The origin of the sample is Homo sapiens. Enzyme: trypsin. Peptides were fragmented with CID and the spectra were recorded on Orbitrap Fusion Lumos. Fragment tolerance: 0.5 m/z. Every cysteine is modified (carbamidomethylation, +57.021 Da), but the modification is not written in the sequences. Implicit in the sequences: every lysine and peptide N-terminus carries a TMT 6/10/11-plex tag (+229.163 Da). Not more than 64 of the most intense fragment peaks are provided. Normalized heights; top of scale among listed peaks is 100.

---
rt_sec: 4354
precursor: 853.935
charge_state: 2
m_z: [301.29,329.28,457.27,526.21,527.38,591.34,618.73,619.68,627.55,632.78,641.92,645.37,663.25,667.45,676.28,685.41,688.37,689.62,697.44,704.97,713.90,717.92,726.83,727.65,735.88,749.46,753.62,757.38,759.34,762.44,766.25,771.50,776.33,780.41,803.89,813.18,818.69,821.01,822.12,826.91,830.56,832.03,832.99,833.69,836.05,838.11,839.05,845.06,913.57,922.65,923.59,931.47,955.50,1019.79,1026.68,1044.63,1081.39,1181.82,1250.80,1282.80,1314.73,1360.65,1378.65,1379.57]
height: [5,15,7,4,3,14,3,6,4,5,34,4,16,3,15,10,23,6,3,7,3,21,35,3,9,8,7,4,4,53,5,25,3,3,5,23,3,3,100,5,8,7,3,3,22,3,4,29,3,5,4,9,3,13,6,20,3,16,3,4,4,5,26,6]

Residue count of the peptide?
Residues: 14.

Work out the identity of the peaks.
{"y5": 526.21, "y6 +H": 663.25, "y7 +L": 776.33, "y10 +AAT": 1019.79, "y13 +PFD": 1378.65, "b1 +V": 329.28, "b4 +PFD": 688.37, "b5 +A": 759.34, "b6 +A": 830.56, "b7 +T": 931.47, "b8 +L": 1044.63, "b9 +H": 1181.82, "b9++": 591.34, "b10 +T": 1282.80, "b11++ +S": 685.41, "b12++ +T": 735.88, "b13++ +A": 771.50, "y6-H2O": 645.37, "y13-H2O": 1360.65, "b7-H2O": 913.57, "b8-H2O": 1026.68, "b13-H2O++": 762.44, "a1": 301.29, "precursor-H2O++": 845.06, "y13 isotope": 1379.57}

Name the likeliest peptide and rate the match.
VPFDAATLHTSTAM(ox) - firm

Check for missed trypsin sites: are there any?
No missed cleavages.

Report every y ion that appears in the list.
y5, y6, y7, y10 and y13.

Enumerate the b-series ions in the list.
b1, b4, b5, b6, b7, b8, b9, b10, b11, b12 and b13.